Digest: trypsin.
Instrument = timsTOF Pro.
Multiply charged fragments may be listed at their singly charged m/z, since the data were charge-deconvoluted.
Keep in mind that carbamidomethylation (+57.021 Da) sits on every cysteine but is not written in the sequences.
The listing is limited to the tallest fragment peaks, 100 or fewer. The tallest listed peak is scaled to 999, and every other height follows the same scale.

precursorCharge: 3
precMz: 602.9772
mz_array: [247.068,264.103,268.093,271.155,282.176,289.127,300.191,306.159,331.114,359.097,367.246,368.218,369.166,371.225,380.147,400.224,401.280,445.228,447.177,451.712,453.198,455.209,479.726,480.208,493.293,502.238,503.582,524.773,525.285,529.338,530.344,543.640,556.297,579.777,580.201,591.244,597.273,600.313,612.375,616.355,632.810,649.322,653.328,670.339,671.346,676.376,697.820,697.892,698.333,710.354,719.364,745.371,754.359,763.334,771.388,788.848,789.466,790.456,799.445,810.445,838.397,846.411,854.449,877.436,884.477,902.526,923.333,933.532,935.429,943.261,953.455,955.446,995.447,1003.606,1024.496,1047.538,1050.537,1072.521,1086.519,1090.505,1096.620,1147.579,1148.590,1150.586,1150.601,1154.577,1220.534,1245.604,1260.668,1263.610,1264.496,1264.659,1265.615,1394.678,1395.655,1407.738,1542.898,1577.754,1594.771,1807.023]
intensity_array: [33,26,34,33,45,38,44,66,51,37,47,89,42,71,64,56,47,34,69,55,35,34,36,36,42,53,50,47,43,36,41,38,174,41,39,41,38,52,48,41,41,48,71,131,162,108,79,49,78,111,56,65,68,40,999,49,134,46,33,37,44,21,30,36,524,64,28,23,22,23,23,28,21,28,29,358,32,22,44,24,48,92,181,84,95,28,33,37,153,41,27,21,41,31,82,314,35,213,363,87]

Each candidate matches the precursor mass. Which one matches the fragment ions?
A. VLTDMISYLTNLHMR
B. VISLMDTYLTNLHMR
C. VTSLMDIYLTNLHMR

B fits best.

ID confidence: 99%
Explained peaks:
b3-18: 282.176
y2-17: 289.127
b3: 300.191
y2: 306.159
DTY internal: 380.147
y4: 556.297
y5-17: 653.328
y5: 670.339
y11^2+: 697.820
y12-18^2+: 745.371
y12^2+: 754.359
y6: 771.388
y7: 884.477
y8: 1047.538
y9: 1148.590
y10-18: 1245.604
y10: 1263.610
y11: 1394.678
y13-17: 1577.754
y13: 1594.771